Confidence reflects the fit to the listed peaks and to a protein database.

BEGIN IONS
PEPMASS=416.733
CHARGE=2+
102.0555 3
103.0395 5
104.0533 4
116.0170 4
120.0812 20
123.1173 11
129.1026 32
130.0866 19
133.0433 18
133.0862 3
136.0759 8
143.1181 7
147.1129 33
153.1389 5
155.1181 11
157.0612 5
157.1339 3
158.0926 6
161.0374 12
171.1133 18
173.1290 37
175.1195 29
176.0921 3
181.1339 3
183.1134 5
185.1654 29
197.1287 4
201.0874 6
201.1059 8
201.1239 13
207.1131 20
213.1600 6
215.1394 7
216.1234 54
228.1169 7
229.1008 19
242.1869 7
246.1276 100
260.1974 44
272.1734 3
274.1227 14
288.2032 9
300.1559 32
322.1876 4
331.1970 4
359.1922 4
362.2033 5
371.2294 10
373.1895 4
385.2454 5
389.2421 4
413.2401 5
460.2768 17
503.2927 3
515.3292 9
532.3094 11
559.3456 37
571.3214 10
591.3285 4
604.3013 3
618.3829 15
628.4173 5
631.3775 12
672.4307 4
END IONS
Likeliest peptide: C(+57.02)IVAEIK
Confidence: confident
PTMs: carbamidomethylation on C1; Explained intensity: 44%; Bonds covered: 6 of 6; Protein match: Keratin, type II cuticular Hb3 (KRT83, P78385); Location: 278-284; Observed mass: 831.451 Da; Cleavage: one end was not made by the enzyme
Assigned peaks: 102.0555: imm(E), 129.1026: y1-H2O, 130.0866: y1-NH3, 133.0433: a1, 147.1129: y1, 242.1869: y2-H2O, 246.1276: a2, 260.1974: y2, 274.1227: b2, 300.1559: int VAE, 371.2294: y3-H2O, 373.1895: b3, 389.2421: y3, 413.2401: int IVAE, 460.2768: y4, 559.3456: y5, 672.4307: y6

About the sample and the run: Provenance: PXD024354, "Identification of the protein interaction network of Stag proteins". Sampled organism(s): Homo sapiens. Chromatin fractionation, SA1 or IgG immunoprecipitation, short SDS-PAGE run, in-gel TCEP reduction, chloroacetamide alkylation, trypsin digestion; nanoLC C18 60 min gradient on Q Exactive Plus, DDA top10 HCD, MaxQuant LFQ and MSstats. Conditions of this sample: strain: HCT116 RAD21-mAID-mClover OsTIR1; material: chromatin-bound protein immunoprecipitate. Digestion: trypsin. Fragments with a clear isotope pattern were recalculated as singly charged ions.